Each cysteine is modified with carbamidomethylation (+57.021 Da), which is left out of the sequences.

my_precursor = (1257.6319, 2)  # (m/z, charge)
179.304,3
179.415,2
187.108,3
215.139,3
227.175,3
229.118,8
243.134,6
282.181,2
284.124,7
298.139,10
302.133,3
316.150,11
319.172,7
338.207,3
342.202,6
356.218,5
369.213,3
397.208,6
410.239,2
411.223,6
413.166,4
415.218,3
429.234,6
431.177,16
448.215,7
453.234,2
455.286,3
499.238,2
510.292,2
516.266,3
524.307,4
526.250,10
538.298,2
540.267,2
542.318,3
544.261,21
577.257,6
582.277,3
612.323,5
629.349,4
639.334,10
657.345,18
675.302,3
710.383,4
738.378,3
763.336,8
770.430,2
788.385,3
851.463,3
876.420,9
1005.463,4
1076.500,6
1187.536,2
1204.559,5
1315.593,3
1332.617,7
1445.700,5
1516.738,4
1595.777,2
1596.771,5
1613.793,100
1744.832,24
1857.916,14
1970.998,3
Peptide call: IDSVEILMPALQQAELWEESGR
Match confidence: almost certain
Explained intensity: 87%
Bonds covered: 18 of 21
From protein: Proline--tRNA ligase (proS, Q99UK9)
Species: Staphylococcus aureus
Neutral mass: 2513.249 Da
Order not fixed by the main ion series: I1-D2, S20-R22
Fragment annotation: 187.108 (internal SV), 215.139 (internal EI-CO), 227.175 (internal IL), 229.118 (b2), 243.134 (internal EI), 282.181 (internal PAL), 284.124 (internal DSV-H2O), 298.139 (b3-H2O), 302.133 (internal DSV), 316.150 (b3), 319.172 (y3), 338.207 (internal EIL-H2O), 342.202 (internal VEI), 356.218 (internal EIL), 397.208 (b4-H2O), 410.239 (internal PALQ), 415.218 (b4), 429.234 (internal SVEI), 431.177 (internal DSVE), 448.215 (y4), 455.286 (internal VEIL), 516.266 (a5), 526.250 (b5-H2O), 538.298 (internal PALQQ), 544.261 (b5), 577.257 (y5), 629.349 (a6), 639.334 (b6-H2O), 657.345 (b6), 763.336 (y6), 770.430 (b7), 876.420 (y7), 1005.463 (y8), 1076.500 (y9), 1187.536 (y10-NH3), 1204.559 (y10), 1315.593 (y11-NH3), 1332.617 (y11), 1445.700 (y12), 1516.738 (y13), 1595.777 (y14-H2O), 1596.771 (y14-NH3), 1613.793 (y14), 1744.832 (y15), 1857.916 (y16), 1970.998 (y17)

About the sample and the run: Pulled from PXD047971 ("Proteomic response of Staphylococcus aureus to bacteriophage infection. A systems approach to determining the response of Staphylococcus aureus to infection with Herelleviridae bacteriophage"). The sample analysed here came from Staphylococcus aureus. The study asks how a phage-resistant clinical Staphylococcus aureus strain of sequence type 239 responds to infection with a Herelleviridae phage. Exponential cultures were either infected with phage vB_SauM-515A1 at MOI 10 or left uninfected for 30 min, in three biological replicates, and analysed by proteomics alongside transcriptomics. Conditions of this sample: strain: SA191REV (sequence type 239); material: cells; medium: LB. Cleavage enzyme: trypsin. Analysis was carried out on Q Exactive HF.